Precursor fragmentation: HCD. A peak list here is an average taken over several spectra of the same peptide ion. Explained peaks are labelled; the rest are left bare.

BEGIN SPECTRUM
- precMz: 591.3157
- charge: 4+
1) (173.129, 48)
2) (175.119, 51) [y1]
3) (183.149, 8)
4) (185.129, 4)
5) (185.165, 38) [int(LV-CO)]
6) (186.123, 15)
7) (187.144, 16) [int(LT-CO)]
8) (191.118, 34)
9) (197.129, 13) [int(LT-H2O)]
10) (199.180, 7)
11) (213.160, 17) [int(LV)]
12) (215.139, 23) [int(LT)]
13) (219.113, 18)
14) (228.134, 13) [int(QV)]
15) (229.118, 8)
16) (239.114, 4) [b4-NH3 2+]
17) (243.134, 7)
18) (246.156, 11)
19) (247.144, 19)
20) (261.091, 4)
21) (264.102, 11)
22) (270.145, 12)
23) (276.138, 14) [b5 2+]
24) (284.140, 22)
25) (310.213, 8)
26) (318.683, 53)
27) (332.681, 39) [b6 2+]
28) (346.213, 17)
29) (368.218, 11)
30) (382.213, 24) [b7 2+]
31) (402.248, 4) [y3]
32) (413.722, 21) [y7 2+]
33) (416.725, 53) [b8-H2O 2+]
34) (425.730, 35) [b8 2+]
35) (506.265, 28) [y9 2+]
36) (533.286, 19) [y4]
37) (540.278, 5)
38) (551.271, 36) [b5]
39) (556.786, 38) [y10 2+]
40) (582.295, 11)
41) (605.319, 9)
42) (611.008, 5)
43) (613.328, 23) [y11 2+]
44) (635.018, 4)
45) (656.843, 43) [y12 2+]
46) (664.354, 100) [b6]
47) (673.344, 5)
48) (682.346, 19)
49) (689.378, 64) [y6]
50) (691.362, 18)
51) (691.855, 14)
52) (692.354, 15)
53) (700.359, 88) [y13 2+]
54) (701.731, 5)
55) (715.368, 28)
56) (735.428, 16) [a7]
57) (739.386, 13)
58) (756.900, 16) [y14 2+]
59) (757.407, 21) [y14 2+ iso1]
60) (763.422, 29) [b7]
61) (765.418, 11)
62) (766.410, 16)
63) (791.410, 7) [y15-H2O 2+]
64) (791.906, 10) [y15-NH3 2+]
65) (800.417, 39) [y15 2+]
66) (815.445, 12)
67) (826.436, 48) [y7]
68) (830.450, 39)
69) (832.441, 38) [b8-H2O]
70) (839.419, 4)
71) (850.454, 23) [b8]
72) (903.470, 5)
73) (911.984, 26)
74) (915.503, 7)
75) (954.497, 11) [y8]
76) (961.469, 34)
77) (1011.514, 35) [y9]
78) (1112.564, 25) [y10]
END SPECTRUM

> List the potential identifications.
HRAEGLVSLSSLTGQHGVMQVR [firm, 99%]